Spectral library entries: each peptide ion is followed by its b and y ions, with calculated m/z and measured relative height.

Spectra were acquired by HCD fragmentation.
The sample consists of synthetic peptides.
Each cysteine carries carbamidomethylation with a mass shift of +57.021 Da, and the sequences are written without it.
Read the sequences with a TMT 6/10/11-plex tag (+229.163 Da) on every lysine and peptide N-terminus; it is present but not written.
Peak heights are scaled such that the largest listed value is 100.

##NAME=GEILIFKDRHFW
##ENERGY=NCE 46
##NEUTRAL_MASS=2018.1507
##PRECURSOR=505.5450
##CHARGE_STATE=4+
m/e, I(rel), ion
205.097, 7, y(1)
287.192, 13, b(1)
352.166, 4, y(2)
416.234, 100, b(2)
489.224, 3, y(3)
510.985, 3, b(9)^3
529.318, 48, b(3)
559.309, 4, y(6)^2
630.410, 1, b(7)^2
632.843, 11, y(7)^2
642.402, 16, b(4)
645.326, 5, y(4)
687.924, 4, b(8)^2
689.385, 7, y(8)^2
745.927, 2, y(9)^2
755.486, 2, b(5)

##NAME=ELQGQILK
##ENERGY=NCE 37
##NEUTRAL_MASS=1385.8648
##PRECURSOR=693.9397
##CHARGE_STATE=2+
m/e, I(rel), ion
359.213, 100, b(1)
376.276, 91, y(1)
472.297, 56, b(2)
489.360, 59, y(2)
600.355, 52, b(3)
602.444, 34, y(3)
657.377, 23, b(4)
730.502, 11, y(4)
785.435, 77, b(5)
787.524, 52, y(5)
898.520, 52, b(6)
915.582, 28, y(6)
1011.604, 30, b(7)
1028.667, 28, y(7)

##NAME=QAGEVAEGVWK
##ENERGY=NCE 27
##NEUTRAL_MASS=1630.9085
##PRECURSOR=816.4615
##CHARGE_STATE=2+
m/e, I(rel), ion
358.229, 100, b(1)
376.276, 88, y(1)
429.266, 58, b(2)
486.287, 11, b(3)
562.355, 99, y(2)
615.330, 69, b(4)
661.423, 11, y(3)
714.398, 64, b(5)
718.445, 100, y(4)
785.435, 41, b(6)
847.488, 48, y(5)
914.478, 68, b(7)
918.525, 61, y(6)
971.500, 25, b(8)
1070.568, 49, b(9)
1203.657, 27, y(9)
1256.647, 19, b(10)
1274.694, 37, y(10)

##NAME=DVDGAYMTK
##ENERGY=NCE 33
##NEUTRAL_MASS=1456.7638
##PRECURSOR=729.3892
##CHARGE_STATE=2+
m/e, I(rel), ion
345.197, 40, b(1)
376.276, 25, y(1)
444.266, 16, b(2)
477.323, 24, y(2)
559.292, 100, b(3)
608.364, 27, y(3)
616.314, 12, b(4)
687.351, 32, b(5)
771.427, 27, y(4)
842.464, 9, y(5)
850.414, 30, b(6)
899.486, 78, y(6)
981.455, 21, b(7)
1014.513, 30, y(7)
1082.503, 11, b(8)
1113.581, 21, y(8)

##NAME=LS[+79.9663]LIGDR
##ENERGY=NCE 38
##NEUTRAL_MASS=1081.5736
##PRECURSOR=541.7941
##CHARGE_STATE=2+
m/e, I(rel), ion
175.119, 100, y(1)
290.146, 3, y(2)
343.254, 29, b(1)
347.167, 17, y(3)
460.251, 8, y(4)
510.253, 3, b(2)
573.336, 12, y(5)
623.337, 1, b(3)
736.421, 1, b(4)
908.469, 1, b(6)

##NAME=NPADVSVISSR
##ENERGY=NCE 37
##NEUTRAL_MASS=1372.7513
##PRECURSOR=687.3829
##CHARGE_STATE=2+
m/e, I(rel), ion
175.119, 83, y(1)
344.213, 68, b(1)
349.183, 5, y(3)
462.267, 6, y(4)
512.303, 6, b(3)
627.330, 53, b(4)
648.367, 11, y(6)
726.398, 15, b(5)
747.436, 71, y(7)
813.430, 33, b(6)
862.463, 13, y(8)
912.499, 19, b(7)
933.500, 8, y(9)
1025.583, 10, b(8)
1030.553, 100, y(10)
1199.647, 32, b(10)

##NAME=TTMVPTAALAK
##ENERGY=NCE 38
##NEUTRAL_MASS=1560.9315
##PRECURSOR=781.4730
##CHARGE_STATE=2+
m/e, I(rel), ion
331.218, 22, b(1)
376.276, 72, y(1)
432.266, 37, b(2)
447.313, 32, y(2)
560.397, 18, y(3)
563.306, 100, b(3)
631.434, 13, y(4)
662.374, 69, b(4)
702.471, 11, y(5)
803.519, 4, y(6)
860.475, 4, b(6)
900.572, 85, y(7)
931.512, 7, b(7)
999.640, 8, y(8)
1002.549, 10, b(8)
1115.633, 3, b(9)
1130.681, 3, y(9)
1186.670, 2, b(10)
1231.728, 4, y(10)

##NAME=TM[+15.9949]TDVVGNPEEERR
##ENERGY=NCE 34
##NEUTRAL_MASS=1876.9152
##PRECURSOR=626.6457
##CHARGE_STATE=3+
m/e, I(rel), ion
175.119, 27, y(1)
230.635, 19, y(3)^2
295.156, 17, y(4)^2
331.220, 17, y(2)
408.204, 45, y(6)^2
460.263, 5, y(3)
465.225, 9, y(7)^2
478.253, 4, b(2)
493.736, 19, y(8)^2
543.270, 8, y(9)^2
579.301, 2, b(3)
589.305, 7, y(4)
592.805, 100, y(10)^2
650.318, 21, y(11)^2
694.328, 39, b(4)
700.842, 7, y(12)^2
718.348, 2, y(5)
774.360, 3, y(13)^2
793.396, 34, b(5)
815.401, 19, y(6)
852.409, 9, b(13)^2
892.465, 8, b(6)
929.444, 2, y(7)
949.486, 10, b(7)
986.465, 10, y(8)
1063.529, 8, b(8)
1085.533, 1, y(9)